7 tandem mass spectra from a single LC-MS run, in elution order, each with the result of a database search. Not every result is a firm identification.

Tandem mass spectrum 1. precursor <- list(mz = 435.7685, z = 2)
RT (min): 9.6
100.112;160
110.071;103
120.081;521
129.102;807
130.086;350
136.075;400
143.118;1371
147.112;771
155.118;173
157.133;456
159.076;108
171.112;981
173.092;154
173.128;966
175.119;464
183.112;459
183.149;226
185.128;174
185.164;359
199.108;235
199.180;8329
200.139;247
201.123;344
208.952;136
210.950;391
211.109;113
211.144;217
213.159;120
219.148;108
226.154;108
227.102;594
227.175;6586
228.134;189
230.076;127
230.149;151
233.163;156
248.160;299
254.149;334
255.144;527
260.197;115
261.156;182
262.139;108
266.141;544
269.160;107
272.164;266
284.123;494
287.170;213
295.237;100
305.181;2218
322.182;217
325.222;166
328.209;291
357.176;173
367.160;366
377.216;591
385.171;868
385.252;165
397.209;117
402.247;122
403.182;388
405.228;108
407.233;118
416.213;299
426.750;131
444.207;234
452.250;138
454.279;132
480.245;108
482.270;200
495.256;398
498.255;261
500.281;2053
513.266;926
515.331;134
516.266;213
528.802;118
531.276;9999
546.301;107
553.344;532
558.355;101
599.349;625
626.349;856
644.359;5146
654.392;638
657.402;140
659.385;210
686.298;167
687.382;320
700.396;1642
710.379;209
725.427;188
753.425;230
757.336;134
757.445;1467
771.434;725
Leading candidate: ILIPEGTK
Probability: 90%
Ion assignments: y1-H2O (129.102), y1-NH3 (130.086), y1 (147.112), internal-GT (159.076), internal-IP-CO (183.149), internal-PE-CO (199.108), a2 (199.180), internal-IP (211.144), internal-PE (227.102), b2 (227.175), y2-H2O (230.149), y2 (248.160), y5 2+ (266.141), internal-PEG (284.123), y3-H2O (287.170), y3 (305.181), internal-PEGT (385.171), internal-IPEG (397.209), y4-H2O (416.213), y5-H2O (513.266), y5 (531.276), y6-H2O (626.349), y6 (644.359), y7 (757.445)

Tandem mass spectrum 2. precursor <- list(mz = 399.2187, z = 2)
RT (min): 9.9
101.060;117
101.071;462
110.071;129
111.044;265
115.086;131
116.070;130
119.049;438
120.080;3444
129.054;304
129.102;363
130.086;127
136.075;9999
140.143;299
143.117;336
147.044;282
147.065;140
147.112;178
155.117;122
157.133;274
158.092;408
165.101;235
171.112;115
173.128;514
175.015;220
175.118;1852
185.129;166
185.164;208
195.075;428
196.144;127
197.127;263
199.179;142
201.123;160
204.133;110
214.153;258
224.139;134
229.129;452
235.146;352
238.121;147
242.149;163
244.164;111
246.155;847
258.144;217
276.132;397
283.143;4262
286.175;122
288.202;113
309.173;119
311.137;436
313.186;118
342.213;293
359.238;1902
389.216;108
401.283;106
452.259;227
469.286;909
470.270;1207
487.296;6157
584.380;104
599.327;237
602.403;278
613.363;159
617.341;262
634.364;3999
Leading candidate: [-17.0265]-QQAQIAR
Probability: 30%
Ion assignments: immonium Q (101.071), y1-NH3 (158.092), y1 (175.118), y2-NH3 (229.129), y2 (246.155), b3 (311.137), internal-AQI (313.186), y3-NH3 (342.213), y3 (359.238), y4-H2O (469.286), y4-NH3 (470.270), y4 (487.296)

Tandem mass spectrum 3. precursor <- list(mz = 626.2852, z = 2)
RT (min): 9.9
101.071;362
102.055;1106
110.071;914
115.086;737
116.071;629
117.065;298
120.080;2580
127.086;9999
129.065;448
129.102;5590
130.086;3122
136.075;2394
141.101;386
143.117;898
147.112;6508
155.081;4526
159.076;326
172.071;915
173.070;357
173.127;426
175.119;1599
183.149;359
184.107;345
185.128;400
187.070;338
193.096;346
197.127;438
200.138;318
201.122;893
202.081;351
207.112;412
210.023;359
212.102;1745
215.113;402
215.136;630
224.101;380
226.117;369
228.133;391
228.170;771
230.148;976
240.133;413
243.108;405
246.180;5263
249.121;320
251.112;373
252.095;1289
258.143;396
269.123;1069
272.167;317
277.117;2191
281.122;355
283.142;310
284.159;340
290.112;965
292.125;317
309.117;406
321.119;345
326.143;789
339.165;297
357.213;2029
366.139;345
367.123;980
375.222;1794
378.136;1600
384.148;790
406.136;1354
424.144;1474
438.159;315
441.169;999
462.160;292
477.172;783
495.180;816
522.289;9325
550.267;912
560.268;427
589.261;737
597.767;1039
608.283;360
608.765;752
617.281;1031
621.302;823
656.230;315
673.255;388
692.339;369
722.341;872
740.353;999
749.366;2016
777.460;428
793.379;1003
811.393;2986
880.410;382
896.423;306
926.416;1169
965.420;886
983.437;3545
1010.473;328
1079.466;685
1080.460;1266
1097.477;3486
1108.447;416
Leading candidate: no confident match

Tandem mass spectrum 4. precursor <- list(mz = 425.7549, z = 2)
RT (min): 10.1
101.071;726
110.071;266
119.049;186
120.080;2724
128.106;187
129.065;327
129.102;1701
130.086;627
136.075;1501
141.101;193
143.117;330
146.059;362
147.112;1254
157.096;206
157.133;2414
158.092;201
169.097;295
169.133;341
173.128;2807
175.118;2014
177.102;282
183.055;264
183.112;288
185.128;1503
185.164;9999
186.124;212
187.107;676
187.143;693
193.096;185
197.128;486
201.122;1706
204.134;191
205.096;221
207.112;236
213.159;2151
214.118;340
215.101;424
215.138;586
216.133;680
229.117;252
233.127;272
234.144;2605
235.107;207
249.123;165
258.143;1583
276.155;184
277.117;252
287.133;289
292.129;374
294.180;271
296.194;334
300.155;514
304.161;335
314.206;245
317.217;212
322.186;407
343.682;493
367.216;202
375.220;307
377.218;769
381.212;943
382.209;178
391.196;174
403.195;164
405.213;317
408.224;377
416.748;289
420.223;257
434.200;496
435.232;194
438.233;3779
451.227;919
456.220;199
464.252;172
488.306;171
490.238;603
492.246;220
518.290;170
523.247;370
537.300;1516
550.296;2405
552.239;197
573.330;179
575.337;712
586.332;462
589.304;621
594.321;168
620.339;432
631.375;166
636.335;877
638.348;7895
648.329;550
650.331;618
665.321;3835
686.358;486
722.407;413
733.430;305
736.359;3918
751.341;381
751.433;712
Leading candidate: VITVGFSK
Probability: 99%
Ion assignments: immonium F (120.080), y1-H2O (129.102), y1-NH3 (130.086), y1 (147.112), internal-VG (157.096), internal-TV-CO (173.128), internal-GF-CO (177.102), internal-TV-H2O (183.112), a2 (185.164), internal-IT-CO (187.143), internal-IT-H2O (197.128), internal-TV (201.122), internal-GF (205.096), internal-FS-CO (207.112), b2 (213.159), internal-IT (215.138), y2-H2O (216.133), y2 (234.144), internal-FS (235.107), internal-TVG (258.143), internal-GFS (292.129), b3-H2O (296.194), internal-VGF (304.161), b3 (314.206), y7-H2O 2+ (367.216), y3 (381.212), internal-VGFS (391.196), internal-TVGF (405.213), prec-H2O 2+ (416.748), y4-H2O (420.223), y4 (438.233), y5 (537.300), y6-H2O (620.339), y6 (638.348), y7 (751.433)

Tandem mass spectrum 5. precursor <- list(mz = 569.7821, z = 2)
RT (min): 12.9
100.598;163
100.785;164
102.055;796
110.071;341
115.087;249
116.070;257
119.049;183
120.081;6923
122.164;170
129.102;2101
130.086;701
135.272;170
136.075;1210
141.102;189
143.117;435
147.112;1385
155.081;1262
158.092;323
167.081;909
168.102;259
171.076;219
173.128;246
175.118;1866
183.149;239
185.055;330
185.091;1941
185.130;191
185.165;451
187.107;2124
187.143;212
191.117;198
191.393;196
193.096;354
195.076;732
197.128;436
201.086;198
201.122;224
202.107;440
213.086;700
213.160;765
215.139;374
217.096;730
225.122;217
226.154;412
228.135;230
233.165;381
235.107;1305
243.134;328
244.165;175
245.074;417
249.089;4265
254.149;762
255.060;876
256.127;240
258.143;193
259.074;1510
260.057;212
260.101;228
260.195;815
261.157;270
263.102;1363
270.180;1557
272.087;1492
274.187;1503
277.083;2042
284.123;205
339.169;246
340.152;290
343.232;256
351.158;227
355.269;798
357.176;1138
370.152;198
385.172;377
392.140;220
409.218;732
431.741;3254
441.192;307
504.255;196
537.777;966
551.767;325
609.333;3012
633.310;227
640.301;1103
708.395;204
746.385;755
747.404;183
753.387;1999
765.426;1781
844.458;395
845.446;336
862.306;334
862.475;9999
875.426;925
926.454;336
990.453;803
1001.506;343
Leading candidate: M[+15.9949]EPGVSLFSR
Probability: 85%
Ion assignments: immonium E (102.055), immonium F (120.081), internal-PG (155.081), y1-NH3 (158.092), internal-SL-CO (173.128), y1 (175.118), internal-VS (187.107), internal-SL (201.122), b2-CH4SO (213.086), internal-FS-H2O (217.096), internal-LF-CO (233.165), internal-FS (235.107), a2 (249.089), internal-PGV (254.149), b2-H2O (259.074), internal-LF (261.157), b2 (277.083), internal-EPG (284.123), y3 (409.218), y8 2+ (431.741), prec-CH4SO 2+ (537.777), y5 (609.333), y6 (708.395), y7 (765.426), y8-H2O (844.458), y8-NH3 (845.446), y8 (862.475)

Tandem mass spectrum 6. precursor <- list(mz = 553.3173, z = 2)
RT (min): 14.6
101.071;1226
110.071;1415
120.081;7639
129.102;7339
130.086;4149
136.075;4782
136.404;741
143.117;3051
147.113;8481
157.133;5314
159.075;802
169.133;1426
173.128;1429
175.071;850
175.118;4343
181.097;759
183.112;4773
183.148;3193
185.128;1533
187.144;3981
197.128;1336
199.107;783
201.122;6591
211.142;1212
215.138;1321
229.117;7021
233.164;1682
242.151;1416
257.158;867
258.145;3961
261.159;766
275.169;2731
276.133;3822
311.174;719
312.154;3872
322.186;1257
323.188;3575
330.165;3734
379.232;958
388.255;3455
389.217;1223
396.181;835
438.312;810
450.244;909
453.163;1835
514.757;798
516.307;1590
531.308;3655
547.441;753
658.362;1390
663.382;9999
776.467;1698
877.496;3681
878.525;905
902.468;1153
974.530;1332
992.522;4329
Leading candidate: LDTLFQIQK
Probability: 99%
Ion assignments: immonium Q (101.071), immonium F (120.081), y1-H2O (129.102), y1-NH3 (130.086), y1 (147.113), internal-TL-CO (187.144), internal-TL-H2O (197.128), a2 (201.122), internal-TL (215.138), b2 (229.117), internal-LF-CO (233.164), internal-QI (242.151), y2-H2O (257.158), y2-NH3 (258.145), internal-LF (261.159), y2 (275.169), internal-FQ (276.133), b3-H2O (312.154), b3 (330.165), y3 (388.255), internal-LFQ (389.217), y4 (516.307), y5 (663.382), y6 (776.467), y8-H2O (974.530), y8 (992.522)

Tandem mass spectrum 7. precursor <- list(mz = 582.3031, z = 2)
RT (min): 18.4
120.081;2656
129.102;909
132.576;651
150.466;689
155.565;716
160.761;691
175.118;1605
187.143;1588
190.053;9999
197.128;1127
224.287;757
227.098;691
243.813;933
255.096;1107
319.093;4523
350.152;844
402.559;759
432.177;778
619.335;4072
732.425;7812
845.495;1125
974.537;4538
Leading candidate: no peptide assigned

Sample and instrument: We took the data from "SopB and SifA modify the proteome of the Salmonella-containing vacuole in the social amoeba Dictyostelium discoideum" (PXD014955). The study covers Dictyostelium discoideum and Salmonella enterica subsp. enterica serovar Typhimurium str. 14028S. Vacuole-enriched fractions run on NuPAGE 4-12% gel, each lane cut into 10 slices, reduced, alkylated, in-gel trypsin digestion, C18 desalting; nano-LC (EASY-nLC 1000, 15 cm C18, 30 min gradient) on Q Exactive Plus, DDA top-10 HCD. The sample was digested using trypsin. Dissociation method: HCD.